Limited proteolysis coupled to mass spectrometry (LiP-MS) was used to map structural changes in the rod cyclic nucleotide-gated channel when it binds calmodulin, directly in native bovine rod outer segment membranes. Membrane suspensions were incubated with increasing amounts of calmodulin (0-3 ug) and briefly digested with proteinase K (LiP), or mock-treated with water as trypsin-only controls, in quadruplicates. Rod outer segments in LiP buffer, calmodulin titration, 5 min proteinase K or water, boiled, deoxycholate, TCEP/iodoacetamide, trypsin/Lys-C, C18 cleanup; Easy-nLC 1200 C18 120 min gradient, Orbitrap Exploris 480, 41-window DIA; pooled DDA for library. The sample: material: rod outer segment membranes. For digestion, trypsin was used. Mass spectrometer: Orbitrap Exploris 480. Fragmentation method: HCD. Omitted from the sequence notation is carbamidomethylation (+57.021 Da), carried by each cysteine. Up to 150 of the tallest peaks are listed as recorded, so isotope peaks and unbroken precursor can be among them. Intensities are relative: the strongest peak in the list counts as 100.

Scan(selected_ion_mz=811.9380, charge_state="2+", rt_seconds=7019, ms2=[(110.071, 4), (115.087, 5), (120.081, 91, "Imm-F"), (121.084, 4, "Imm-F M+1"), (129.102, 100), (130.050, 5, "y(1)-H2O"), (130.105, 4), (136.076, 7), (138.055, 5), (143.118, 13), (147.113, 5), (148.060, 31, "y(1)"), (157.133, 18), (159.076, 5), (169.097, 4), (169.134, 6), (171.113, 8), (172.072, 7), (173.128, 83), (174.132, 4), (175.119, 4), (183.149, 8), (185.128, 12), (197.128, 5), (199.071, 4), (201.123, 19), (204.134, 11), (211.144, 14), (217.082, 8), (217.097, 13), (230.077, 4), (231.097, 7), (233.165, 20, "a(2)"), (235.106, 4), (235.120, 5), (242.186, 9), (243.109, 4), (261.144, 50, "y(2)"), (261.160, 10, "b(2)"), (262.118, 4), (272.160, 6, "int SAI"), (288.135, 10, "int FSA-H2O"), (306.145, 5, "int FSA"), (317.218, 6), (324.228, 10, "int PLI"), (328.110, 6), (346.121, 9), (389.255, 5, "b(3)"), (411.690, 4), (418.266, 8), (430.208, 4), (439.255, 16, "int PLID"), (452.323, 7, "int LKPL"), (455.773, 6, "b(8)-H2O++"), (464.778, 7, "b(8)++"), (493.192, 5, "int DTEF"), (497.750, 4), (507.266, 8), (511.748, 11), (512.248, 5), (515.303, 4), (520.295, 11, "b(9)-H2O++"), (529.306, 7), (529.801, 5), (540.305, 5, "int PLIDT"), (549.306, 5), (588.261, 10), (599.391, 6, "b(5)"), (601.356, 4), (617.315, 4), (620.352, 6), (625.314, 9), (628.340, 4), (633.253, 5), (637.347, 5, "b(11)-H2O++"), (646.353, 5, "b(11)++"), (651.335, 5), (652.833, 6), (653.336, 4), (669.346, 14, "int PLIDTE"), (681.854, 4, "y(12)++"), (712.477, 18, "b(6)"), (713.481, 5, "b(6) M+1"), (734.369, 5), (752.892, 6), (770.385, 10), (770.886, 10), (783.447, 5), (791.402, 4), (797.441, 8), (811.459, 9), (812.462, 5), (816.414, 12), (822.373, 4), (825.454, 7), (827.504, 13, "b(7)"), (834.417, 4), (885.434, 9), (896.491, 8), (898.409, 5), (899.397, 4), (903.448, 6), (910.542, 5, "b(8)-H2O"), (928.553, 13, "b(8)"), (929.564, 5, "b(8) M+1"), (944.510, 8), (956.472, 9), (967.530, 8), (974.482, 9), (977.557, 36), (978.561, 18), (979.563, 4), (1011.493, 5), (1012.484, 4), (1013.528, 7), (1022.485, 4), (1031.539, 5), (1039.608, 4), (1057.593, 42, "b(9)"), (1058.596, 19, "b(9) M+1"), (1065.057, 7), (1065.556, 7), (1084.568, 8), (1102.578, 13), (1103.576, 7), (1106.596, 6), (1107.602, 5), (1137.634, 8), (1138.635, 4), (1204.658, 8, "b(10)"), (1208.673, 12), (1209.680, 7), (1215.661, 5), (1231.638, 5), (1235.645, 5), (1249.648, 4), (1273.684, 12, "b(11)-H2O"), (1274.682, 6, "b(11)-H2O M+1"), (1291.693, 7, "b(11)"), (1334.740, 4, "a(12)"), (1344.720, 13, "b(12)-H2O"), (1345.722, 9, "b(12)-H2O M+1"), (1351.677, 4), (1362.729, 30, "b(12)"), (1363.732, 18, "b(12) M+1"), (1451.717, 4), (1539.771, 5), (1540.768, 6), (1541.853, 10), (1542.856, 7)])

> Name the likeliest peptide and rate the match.
1) FLKPLIDTEFSAIE [0.99]

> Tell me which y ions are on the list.
y1, y2 and y12.

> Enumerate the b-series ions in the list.
b2, b3, b5, b6, b7, b8, b9, b10, b11 and b12.

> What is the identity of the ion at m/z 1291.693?
The ion at m/z 1291.693 is b(11), corresponding to the first 11 residues (FLKPLIDTEFS), charge 1+.

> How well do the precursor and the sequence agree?
Against the calculated m/z of 811.9374, the error is +0.7 ppm.